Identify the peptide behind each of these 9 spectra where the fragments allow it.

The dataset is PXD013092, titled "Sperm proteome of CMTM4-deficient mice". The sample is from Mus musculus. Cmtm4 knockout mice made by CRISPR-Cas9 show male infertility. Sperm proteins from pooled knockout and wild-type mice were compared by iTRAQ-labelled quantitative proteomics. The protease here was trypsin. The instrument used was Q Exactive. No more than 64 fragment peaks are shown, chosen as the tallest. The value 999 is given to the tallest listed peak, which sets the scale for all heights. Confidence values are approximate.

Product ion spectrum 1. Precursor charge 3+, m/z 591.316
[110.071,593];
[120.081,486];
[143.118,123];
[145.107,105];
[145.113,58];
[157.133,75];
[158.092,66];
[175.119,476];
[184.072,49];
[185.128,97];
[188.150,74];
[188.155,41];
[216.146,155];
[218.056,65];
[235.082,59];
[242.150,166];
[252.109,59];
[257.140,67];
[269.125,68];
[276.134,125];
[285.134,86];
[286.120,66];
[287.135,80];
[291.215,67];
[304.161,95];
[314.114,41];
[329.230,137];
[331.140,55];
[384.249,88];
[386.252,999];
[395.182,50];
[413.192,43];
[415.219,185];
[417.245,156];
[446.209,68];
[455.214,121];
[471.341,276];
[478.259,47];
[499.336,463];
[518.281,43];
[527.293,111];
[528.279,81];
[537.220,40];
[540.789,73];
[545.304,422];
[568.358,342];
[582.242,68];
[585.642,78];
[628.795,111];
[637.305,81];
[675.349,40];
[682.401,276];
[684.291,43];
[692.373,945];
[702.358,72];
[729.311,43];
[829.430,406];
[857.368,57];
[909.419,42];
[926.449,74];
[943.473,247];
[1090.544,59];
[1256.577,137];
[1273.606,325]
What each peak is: y1 = 175.12, y2 = 304.16, y3 = 417.25, y4 = 545.30, y5 = 692.37, y6 = 829.43, y6++ = 415.22, y7 = 943.47, y8 = 1090.54, y10 = 1273.61, y10++ = 637.31, b1 = 216.15, b2 = 329.23, b3 = 386.25, b4 = 499.34, b5 = 568.36, b6 = 682.40, b9++ = 540.79, y1-NH3 = 158.09, y2-NH3 = 287.14, y4-H2O = 527.29, y4-NH3 = 528.28, y5-NH3 = 675.35, y7-NH3 = 926.45, y10-NH3 = 1256.58, y10-NH3++ = 628.80, a1 = 188.15, a4 = 471.34, p-NH3+++ = 585.64, internal S[Dehydrated]N = 184.07, internal QI = 242.15, internal NH = 252.11, internal HF-CO = 257.14, internal FQ = 276.13, internal HF = 285.13, internal S[Dehydrated]NF = 331.14, internal HFQ = 413.19, immonium H = 110.07, immonium F = 120.08
Match: [iTRAQ4plex]-ALGIS[Dehydrated]NFNHFQIER
Match probability: 90%
Measured neutral mass: 1770.926 Da

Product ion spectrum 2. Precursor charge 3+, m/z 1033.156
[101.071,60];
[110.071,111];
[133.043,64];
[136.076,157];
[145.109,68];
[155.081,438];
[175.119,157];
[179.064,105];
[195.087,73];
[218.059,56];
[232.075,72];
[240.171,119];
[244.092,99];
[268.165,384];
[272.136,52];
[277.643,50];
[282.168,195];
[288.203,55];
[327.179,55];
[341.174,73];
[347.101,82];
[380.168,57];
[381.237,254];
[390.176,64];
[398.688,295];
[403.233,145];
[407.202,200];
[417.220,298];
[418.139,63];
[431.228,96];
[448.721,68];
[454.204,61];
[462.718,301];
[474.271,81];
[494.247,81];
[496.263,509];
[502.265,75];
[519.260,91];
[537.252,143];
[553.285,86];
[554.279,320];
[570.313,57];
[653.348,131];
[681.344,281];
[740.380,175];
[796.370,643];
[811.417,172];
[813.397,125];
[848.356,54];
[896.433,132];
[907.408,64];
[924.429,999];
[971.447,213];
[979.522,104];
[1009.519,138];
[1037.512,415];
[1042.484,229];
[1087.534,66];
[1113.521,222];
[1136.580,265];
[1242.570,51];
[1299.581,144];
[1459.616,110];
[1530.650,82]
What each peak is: y1 = 175.12, y4 = 417.22, y5 = 554.28, y5++ = 277.64, y6 = 653.35, y6++ = 327.18, y7 = 740.38, y8 = 811.42, y9 = 971.45, y10 = 1042.48, y11 = 1113.52, y12 = 1242.57, y13 = 1299.58, y14 = 1459.62, y15 = 1530.65, b1 = 282.17, b2 = 381.24, b3 = 496.26, b4 = 553.29, b5 = 681.34, b5++ = 341.17, b6 = 796.37, b6++ = 398.69, b7 = 924.43, b7++ = 462.72, b8 = 1037.51, b8++ = 519.26, b9 = 1136.58, y2-NH3 = 272.14, y5-NH3 = 537.25, b6-NH3++ = 390.18, b7-NH3 = 907.41, b7-NH3++ = 454.20, a7 = 896.43, a8 = 1009.52, internal PG = 155.08, internal HG = 195.09, internal C[Carbamidomethyl]G = 218.06, internal AC[Carbamidomethyl] = 232.08, internal QD = 244.09, internal PGL = 268.17, internal C[Carbamidomethyl]GE = 347.10, internal HGAN = 380.17, internal AC[Carbamidomethyl]GE = 418.14, internal PGLY = 431.23, internal PGLYA = 502.27, immonium Q = 101.07, immonium H = 110.07, immonium C(cam) = 133.04, immonium Y = 136.08, whole tag = 145.11
Match: [iTRAQ4plex]-HVN[Deamidated]GQDQIVPGLYAC[Carbamidomethyl]GEAAC[Carbamidomethyl]ASVHGANR selected as M+1
Match probability: 90%
Measured neutral mass: 3096.446 Da (M+1 peak)

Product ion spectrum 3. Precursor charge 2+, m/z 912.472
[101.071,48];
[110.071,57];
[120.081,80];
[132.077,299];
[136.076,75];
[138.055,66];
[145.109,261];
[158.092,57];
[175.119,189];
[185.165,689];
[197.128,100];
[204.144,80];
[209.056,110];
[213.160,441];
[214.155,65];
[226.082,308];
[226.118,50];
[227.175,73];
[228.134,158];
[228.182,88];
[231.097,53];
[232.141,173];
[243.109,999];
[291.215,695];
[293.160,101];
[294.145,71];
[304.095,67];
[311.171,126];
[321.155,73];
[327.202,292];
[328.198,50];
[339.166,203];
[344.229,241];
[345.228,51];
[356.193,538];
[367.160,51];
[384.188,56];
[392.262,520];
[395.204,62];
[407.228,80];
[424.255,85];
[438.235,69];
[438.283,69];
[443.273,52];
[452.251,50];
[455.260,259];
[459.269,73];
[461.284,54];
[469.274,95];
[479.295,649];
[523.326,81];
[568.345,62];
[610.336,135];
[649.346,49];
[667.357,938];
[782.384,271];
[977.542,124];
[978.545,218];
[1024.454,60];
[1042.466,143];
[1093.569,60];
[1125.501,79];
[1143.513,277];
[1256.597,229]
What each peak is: y1 = 291.22, y2 = 392.26, y3 = 479.30, y4 = 610.34, y5 = 667.36, y6 = 782.38, y8 = 1042.47, y9 = 1143.51, y10 = 1256.60, b2 = 213.16, b3 = 327.20, b4 = 455.26, b5 = 568.35, y3-H2O = 461.28, y5-H2O = 649.35, y8-H2O = 1024.45, y9-H2O = 1125.50, b4-NH3 = 438.24, a2 = 185.17, internal IL = 227.18, internal IN = 228.13, internal TE = 231.10, internal NQ = 243.11, internal MDG = 304.10, internal INQ = 356.19, internal INQI = 469.27, immonium Q = 101.07, whole tag = 145.11
Match: VINQILTEMDGMSTK[iTRAQ4plex]
Match probability: 99%
Measured neutral mass: 1822.929 Da

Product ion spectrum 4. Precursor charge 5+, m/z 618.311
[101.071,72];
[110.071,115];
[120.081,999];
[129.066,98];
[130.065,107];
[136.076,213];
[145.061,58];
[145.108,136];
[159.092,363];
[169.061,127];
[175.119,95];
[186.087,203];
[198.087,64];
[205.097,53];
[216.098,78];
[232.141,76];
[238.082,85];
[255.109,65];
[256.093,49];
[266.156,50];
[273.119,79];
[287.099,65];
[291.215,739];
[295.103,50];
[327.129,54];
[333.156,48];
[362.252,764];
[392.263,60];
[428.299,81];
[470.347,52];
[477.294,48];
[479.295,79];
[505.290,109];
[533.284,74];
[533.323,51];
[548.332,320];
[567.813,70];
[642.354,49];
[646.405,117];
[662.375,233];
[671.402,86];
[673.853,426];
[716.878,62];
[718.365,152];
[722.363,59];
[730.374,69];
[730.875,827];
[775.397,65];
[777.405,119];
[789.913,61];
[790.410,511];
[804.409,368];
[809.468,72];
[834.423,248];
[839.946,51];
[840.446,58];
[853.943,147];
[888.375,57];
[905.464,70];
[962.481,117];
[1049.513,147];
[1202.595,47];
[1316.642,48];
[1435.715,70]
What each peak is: y1 = 291.22, y2 = 362.25, y3 = 548.33, y4 = 662.38, y5 = 777.41, y6 = 834.42, y7 = 905.46, y8 = 962.48, y9 = 1049.51, b1 = 232.14, b4 = 533.28, b6 = 718.37, b9++ = 567.81, b11++ = 673.85, b12++ = 730.88, b13++ = 804.41, b14++ = 853.94, y3-NH3++ = 266.16, b12-NH3++ = 722.36, a4 = 505.29, internal GA = 129.07, internal SG = 145.06, internal GQ = 186.09, internal QS-H2O = 198.09, internal FG = 205.10, internal QS = 216.10, internal GQS-H2O = 255.11, internal GQS = 273.12, internal GN[Deamidated]N = 287.10, internal PDN = 327.13, internal FGQ = 333.16, immonium Q = 101.07, immonium F = 120.08, immonium W = 159.09, whole tag = 145.11
Match: [iTRAQ4plex]-SGPFGQIFRPDNFVFGQSGAGN[Deamidated]NWAK[iTRAQ4plex]
Match probability: 95%
Measured neutral mass: 3086.519 Da

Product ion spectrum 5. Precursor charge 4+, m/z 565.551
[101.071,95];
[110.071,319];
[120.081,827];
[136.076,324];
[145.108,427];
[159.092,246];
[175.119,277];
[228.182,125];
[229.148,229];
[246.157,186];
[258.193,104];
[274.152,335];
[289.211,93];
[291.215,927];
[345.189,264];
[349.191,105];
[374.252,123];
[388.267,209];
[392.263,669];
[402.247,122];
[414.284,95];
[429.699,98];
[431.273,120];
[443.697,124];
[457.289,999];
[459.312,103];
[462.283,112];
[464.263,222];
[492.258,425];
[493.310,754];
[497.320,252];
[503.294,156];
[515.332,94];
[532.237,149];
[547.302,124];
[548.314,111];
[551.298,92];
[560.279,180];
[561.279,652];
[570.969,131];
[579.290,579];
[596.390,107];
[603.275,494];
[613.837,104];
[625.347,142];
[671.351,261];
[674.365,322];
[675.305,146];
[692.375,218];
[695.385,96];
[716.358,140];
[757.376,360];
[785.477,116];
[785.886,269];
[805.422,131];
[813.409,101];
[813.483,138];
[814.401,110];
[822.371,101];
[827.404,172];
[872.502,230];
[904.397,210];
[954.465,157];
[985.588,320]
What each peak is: y1 = 291.22, y2 = 392.26, y3 = 493.31, b1 = 274.15, b2 = 345.19, b3 = 492.26, b4 = 579.29, b5 = 692.38, b7 = 954.47, b8++ = 613.84, b9++ = 671.35, b11++ = 757.38, b12++ = 785.89, b13++ = 827.40, y2-H2O = 374.25, b4-H2O = 561.28, b5-H2O = 674.37, a1 = 246.16, a3 = 464.26, a4 = 551.30, internal DK[iTRAQ4plex]DG = 560.28, immonium F = 120.08, whole tag = 145.11
Match: [iTRAQ4plex]-EAFSLFDK[iTRAQ4plex]DGDGT[Dehydrated]ITTK[iTRAQ4plex]
Match probability: 85%
Measured neutral mass: 2258.175 Da

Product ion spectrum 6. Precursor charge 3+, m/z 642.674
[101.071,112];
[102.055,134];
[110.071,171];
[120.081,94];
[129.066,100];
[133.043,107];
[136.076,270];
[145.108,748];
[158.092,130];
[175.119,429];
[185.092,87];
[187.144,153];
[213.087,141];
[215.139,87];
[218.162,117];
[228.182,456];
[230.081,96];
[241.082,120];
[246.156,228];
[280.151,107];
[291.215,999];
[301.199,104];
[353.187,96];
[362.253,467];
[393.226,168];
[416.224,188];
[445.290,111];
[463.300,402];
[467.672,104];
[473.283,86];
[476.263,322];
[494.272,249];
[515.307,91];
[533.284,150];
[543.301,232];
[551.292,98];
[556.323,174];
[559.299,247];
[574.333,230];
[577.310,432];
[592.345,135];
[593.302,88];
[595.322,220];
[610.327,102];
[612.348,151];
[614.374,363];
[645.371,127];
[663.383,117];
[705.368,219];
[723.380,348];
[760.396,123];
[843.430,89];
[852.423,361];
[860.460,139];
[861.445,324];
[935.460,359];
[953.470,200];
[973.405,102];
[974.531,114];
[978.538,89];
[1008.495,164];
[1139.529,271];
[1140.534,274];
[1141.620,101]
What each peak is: no ion series assigned
Match: unassigned
Measured neutral mass: 1925.000 Da

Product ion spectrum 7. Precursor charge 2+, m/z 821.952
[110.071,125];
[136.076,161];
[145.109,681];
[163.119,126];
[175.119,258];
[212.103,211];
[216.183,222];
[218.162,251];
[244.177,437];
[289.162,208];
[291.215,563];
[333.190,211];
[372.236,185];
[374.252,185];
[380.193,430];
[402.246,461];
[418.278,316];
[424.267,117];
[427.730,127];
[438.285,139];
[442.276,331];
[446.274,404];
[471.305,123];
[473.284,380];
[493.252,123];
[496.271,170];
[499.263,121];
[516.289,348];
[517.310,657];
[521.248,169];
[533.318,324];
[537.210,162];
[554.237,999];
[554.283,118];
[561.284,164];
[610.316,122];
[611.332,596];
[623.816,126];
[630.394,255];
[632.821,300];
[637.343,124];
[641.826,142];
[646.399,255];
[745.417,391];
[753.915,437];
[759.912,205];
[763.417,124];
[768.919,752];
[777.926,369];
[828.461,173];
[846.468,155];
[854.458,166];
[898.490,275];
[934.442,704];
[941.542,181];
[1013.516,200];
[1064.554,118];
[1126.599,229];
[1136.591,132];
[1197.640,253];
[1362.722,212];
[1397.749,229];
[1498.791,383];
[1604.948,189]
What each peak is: no ion series assigned
Match: unidentified
Measured neutral mass: 1641.889 Da

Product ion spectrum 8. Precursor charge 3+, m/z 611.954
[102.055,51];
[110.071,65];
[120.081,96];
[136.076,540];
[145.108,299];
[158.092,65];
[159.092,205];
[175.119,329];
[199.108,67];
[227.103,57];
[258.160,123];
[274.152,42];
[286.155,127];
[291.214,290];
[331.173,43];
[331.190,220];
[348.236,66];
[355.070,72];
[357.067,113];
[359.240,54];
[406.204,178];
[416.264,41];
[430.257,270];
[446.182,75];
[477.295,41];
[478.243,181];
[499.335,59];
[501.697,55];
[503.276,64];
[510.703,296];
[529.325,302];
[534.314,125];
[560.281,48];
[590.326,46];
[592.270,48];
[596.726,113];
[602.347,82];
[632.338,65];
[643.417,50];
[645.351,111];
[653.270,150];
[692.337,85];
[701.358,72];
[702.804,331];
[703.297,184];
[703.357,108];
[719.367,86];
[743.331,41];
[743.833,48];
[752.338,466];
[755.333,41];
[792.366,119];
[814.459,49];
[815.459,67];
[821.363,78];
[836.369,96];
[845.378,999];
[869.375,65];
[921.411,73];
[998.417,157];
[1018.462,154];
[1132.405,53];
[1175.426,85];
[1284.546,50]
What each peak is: y1 = 175.12, y4 = 406.20, y6 = 592.27, y7 = 755.33, y8 = 869.38, y9++ = 510.70, y11++ = 596.73, y12++ = 653.27, y13++ = 702.80, y14++ = 752.34, b1 = 331.19, b2 = 430.26, b3 = 529.33, b6 = 814.46, y1-NH3 = 158.09, y3-H2O = 331.17, y9-H2O++ = 501.70, y11-NH3 = 1175.43, y14-H2O++ = 743.33, immonium E = 102.06, immonium Y = 136.08, immonium W = 159.09, whole tag = 145.11, y14-H2O++ M+1 = 743.83
Match: [iTRAQ4plex]-WVVIGDENYGEGSSR with a sodium ion in place of a proton (+21.982 Da) (unlocalised)
Match probability: 90%
Measured neutral mass: 1832.840 Da

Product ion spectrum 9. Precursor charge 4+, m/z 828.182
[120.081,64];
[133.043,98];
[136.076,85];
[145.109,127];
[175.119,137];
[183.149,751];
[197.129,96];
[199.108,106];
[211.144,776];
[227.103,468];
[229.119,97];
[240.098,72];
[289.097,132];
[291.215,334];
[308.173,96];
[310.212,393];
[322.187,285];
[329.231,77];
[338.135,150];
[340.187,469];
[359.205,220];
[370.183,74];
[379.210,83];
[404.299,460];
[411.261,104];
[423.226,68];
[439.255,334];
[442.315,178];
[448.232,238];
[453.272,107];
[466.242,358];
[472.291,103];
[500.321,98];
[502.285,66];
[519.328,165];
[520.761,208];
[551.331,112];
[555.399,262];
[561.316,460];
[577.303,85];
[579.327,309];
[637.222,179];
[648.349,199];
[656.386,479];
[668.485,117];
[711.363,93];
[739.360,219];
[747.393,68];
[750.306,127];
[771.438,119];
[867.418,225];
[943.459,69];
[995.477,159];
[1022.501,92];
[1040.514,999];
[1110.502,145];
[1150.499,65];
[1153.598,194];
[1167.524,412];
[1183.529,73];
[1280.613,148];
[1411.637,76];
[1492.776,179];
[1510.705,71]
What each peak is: y1 = 291.22, y2 = 404.30, y3 = 519.33, y4 = 656.39, y7 = 943.46, y8 = 1040.51, y8++ = 520.76, y9 = 1153.60, y9++ = 577.30, y12 = 1492.78, b1 = 308.17, b2 = 379.21, b3 = 466.24, b4 = 579.33, b5 = 739.36, b6 = 867.42, b7 = 995.48, b8 = 1110.50, b9 = 1167.52, b10 = 1280.61, y8-H2O = 1022.50, b3-H2O = 448.23, b4-H2O = 561.32, b9-NH3 = 1150.50, a4 = 551.33, a5 = 711.36, internal PI-CO = 183.15, internal VP = 197.13, internal EP-CO = 199.11, internal PI = 211.14, internal EP = 227.10, internal VE = 229.12, internal C[Carbamidomethyl]Q = 289.10, internal IVP = 310.21, internal PEI = 340.19, internal PIVE = 439.26, internal PEIL = 453.27, internal PDGDHD = 637.22, immonium C(cam) = 133.04, immonium Y = 136.08, whole tag = 145.11
Match: [iTRAQ4plex]-YASIC[Carbamidomethyl]QQN[Deamidated]GIVPIVEPEILPDGDHDLK[iTRAQ4plex]
Match probability: 90%
Measured neutral mass: 3308.699 Da